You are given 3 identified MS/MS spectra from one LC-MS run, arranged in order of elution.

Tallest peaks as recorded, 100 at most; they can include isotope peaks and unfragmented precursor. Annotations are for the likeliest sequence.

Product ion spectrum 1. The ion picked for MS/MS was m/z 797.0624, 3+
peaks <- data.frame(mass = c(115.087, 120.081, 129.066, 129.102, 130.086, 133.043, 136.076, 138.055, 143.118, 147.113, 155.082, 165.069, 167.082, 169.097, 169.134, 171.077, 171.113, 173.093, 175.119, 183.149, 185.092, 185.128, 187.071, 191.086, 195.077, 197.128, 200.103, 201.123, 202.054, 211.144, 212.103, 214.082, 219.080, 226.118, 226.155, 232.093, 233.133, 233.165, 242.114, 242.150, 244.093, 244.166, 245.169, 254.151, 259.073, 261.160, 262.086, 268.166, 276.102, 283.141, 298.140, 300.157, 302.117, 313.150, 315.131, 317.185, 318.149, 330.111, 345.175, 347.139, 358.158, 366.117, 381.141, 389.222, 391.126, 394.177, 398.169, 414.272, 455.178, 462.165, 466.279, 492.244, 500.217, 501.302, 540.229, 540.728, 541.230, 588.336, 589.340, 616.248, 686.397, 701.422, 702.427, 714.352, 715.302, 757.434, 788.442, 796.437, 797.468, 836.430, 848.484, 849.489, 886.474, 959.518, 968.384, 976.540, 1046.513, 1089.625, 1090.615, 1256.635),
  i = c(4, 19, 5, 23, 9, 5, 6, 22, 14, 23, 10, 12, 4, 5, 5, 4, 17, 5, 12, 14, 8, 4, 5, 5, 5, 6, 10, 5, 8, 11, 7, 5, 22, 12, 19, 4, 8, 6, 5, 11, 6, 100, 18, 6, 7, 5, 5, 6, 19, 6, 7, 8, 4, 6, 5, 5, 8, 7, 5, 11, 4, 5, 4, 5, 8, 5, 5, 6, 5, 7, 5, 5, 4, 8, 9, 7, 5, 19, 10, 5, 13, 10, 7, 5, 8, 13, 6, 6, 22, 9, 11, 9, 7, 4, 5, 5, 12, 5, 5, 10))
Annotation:
175.119: y1 +R
686.397: y8
757.434: y9 +A
886.474: y10 +E
1046.513: y11 +C[Carbamidomethyl]
1256.635: y13 +PL
185.092: b2 +SP
242.114: b3 +G
313.150: b4 +A
836.430: b9
167.082: b2-H2O
133.043: imm(C(cam))
Top hit: SPGAPLAQNPAEPLC[Carbamidomethyl]EAGAAVAAAR - 0.90

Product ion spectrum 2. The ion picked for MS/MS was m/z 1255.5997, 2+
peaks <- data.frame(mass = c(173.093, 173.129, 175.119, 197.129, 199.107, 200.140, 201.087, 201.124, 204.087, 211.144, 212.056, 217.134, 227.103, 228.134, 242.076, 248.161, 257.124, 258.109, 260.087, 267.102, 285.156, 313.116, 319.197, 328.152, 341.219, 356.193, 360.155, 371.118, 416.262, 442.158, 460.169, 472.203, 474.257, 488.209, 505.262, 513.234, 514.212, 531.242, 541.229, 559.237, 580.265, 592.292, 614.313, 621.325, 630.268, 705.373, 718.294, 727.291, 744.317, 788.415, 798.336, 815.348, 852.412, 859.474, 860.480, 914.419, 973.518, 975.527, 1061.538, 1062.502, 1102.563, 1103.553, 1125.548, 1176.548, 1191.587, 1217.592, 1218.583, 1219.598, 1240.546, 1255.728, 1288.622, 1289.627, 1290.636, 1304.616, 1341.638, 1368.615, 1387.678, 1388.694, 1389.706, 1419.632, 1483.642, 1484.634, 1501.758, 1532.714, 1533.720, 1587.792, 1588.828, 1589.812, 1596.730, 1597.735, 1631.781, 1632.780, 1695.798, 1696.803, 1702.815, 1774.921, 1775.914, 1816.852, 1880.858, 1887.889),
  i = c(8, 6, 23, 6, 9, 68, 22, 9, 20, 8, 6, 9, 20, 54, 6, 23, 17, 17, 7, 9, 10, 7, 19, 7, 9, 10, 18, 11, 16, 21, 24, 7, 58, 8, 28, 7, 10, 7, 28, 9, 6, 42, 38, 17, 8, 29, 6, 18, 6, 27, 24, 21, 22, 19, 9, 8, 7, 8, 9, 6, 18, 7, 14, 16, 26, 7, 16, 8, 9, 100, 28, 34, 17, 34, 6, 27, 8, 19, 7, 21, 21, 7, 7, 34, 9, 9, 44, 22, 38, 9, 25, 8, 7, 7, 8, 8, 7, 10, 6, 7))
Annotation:
319.197: y3 +TAK
505.262: y5 +GE
592.292: y6 +S
705.373: y7 +L
852.412: y8 +M[Oxidation]
1240.546: y11 +DC[Carbamidomethyl]I
1368.615: y13 +GA
1483.642: y14 +D
1596.730: y15 +L
1695.798: y16 +V
1880.858: y18 +NA
201.087: b2 +AE
258.109: b3 +G
460.169: b5 +SD
559.237: b6 +V
630.268: b7 +A
744.317: b8 +N
815.348: b9 +A
914.419: b10 +V
200.140: y2-H2O
201.124: y2-NH3
788.415: y8-CH4SO
1304.616: y13-CH4SO
442.158: b5-H2O
541.229: b6-H2O
727.291: b8-NH3
798.336: b9-NH3
173.093: a2
531.242: a6
242.076: int(GSD-H2O)
257.124: int(ANA)
260.087: int(GSD)
285.156: int(VAN)
356.193: int(VANA)
1484.634: y14+i
1597.735: y15+i
1696.803: y16+i
Top hit: AEGSDVANAVLDGADC[Carbamidomethyl]IM[Oxidation]LSGETAK - 0.90

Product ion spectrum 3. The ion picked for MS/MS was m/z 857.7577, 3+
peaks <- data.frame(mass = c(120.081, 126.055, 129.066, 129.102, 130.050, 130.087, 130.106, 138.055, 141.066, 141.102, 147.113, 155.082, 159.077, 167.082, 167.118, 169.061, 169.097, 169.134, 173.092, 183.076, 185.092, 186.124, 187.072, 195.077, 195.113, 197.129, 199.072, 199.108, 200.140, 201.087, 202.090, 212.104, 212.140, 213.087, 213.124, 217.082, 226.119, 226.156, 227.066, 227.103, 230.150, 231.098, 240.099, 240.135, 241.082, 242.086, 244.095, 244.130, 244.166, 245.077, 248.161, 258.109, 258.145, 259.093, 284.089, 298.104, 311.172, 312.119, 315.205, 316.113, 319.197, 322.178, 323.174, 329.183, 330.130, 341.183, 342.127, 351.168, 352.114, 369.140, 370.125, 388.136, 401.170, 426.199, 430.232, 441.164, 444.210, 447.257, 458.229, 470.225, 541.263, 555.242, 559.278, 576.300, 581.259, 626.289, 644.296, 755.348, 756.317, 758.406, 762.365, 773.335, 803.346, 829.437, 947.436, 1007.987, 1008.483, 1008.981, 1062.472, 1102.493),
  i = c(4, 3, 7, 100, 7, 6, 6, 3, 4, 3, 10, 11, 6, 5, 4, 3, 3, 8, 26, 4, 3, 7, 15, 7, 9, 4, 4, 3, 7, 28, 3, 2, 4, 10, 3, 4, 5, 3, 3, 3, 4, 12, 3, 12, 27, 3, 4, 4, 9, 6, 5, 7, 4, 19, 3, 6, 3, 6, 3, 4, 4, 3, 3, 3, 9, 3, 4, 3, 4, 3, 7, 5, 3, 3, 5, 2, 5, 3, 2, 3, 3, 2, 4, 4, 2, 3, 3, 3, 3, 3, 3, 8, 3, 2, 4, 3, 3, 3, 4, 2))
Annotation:
147.113: y1 +K
319.197: y3 +TA
829.437: y8
187.072: b2 +GE
444.210: b5 +VSA
541.263: b6 +P
129.102: y1-H2O
130.087: y1-NH3
200.140: y2-H2O
169.061: b2-H2O
426.199: b5-H2O
159.077: a2
258.145: a3
130.106: y1-H2O+i
Top hit: GEVSAPDVDVTLPSVEM[Oxidation]DVQAPTAK - 0.90

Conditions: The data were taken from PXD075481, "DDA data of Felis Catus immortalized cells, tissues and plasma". Species sampled: Felis catus. Resource study building a PeptideAtlas of the domestic cat proteome from immortalized feline cell lines, several tissues and serum using DDA proteomics. Tissues come from a single healthy cat, acquired as technical replicate runs; the aim is identification coverage, not comparison between groups. The peptides come from proteins digested with trypsin. Recorded with HCD fragmentation (instrument: Q Exactive HF).